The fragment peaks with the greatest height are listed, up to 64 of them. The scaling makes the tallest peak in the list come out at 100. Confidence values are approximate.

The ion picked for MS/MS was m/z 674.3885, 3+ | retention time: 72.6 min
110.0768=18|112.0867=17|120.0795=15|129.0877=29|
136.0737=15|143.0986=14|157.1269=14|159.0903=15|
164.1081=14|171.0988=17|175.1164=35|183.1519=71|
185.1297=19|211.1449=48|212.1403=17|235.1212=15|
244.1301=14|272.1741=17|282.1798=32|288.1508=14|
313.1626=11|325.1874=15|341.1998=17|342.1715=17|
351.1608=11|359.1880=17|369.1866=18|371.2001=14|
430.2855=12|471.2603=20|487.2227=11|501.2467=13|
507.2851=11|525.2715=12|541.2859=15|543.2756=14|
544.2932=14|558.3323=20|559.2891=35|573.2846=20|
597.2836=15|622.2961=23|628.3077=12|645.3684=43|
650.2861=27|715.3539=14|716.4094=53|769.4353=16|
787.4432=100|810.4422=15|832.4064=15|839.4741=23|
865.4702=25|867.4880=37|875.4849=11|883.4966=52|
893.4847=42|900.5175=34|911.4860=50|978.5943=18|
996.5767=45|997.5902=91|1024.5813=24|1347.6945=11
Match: ESGIRPLGTIPLAASGALAAR (0.99)
Precursor mass error: +0.4 ppm; Share of listed intensity explained: 42%; Bond coverage: 10 of 20; Protein: Hypothetical membrane protein (Cgl1249, Q8NR15); Location: 26-46; Species: Corynebacterium glutamicum; Precursor neutral mass: 2020.144 Da
Fragment ions:
110.0768=18 <?>|112.0867=17 <R-NH3 immonium>|120.0795=15 <?>|129.0877=29 <?>|
136.0737=15 <?>|143.0986=14 <?>|157.1269=14 <?>|159.0903=15 <?>|
164.1081=14 <?>|171.0988=17 <?>|175.1164=35 <y1>|183.1519=71 <?>|
185.1297=19 <?>|211.1449=48 <?>|212.1403=17 <?>|235.1212=15 <?>|
244.1301=14 <?>|272.1741=17 <?>|282.1798=32 <PLA internal>|288.1508=14 <?>|
313.1626=11 <?>|325.1874=15 <?>|341.1998=17 <?>|342.1715=17 <?>|
351.1608=11 <?>|359.1880=17 <?>|369.1866=18 <?>|371.2001=14 <?>|
430.2855=12 <y4>|471.2603=20 <?>|487.2227=11 <?>|501.2467=13 <?>|
507.2851=11 <?>|525.2715=12 <b5-H2O>|541.2859=15 <?>|543.2756=14 <?>|
544.2932=14 <?>|558.3323=20 <y6>|559.2891=35 <?>|573.2846=20 <?>|
597.2836=15 <?>|622.2961=23 <?>|628.3077=12 <?>|645.3684=43 <y7>|
650.2861=27 <?>|715.3539=14 <?>|716.4094=53 <y8>|769.4353=16 <y9-H2O>|
787.4432=100 <y9>|810.4422=15 <b8>|832.4064=15 <?>|839.4741=23 <?>|
865.4702=25 <?>|867.4880=37 <?>|875.4849=11 <?>|883.4966=52 <y10-NH3>|
893.4847=42 <b9-H2O>|900.5175=34 <y10>|911.4860=50 <b9>|978.5943=18 <?>|
996.5767=45 <?>|997.5902=91 <y11>|1024.5813=24 <b10>|1347.6945=11 <?>

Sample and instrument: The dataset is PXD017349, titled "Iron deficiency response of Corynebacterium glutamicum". The analysed material came from Corynebacterium glutamicum ATCC 13032. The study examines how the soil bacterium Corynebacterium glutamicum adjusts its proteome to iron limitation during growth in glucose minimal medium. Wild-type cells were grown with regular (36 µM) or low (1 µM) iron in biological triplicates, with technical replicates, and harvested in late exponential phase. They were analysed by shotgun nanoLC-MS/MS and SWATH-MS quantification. Proteins were cut into peptides with trypsin. Spectrometer: TripleTOF 6600.